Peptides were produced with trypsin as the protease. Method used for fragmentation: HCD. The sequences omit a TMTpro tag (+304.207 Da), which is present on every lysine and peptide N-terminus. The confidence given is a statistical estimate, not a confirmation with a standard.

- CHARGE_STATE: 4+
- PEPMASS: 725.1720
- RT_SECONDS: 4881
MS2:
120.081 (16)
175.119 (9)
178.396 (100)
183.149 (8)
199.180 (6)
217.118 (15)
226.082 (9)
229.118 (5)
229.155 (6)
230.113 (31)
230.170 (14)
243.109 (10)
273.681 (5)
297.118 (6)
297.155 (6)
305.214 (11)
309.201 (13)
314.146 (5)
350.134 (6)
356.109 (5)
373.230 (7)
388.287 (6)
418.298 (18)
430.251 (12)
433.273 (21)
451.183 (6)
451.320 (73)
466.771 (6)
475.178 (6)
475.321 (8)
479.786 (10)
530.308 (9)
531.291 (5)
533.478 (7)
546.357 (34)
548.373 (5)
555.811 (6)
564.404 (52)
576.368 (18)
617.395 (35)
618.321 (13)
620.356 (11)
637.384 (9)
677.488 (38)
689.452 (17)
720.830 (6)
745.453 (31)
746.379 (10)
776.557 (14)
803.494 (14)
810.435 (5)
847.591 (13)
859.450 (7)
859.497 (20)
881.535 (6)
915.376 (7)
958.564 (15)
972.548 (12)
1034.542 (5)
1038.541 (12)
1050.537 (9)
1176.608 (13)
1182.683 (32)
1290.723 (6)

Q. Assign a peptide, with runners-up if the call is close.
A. QLAQNVTSFDVTNSQLAVLLK
Posterior probability: 0.99

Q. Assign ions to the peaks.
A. 120.08 is imm F, 305.21 is whole tag, 314.15 is internal AQN, 350.13 is internal SFD, 433.27 is b1, 451.18 is internal TSFD, 451.32 is y1, 546.36 is b2, 564.40 is y2, 617.40 is b3, 677.49 is y3, 745.45 is b4, 776.56 is y4, 847.59 is y5, 859.50 is b5, 958.56 is b6
Probably mixed in: IGTINEEDILANQPLLLQSIQDR (4+), giving 175.12 is y1, 475.32 is b2, 531.29 is y4, 576.37 is b3, 618.32 is y5, 689.45 is b4, 746.38 is y6, 803.49 is b5, 972.55 is y8, 1176.61 is b8, 1182.68 is y10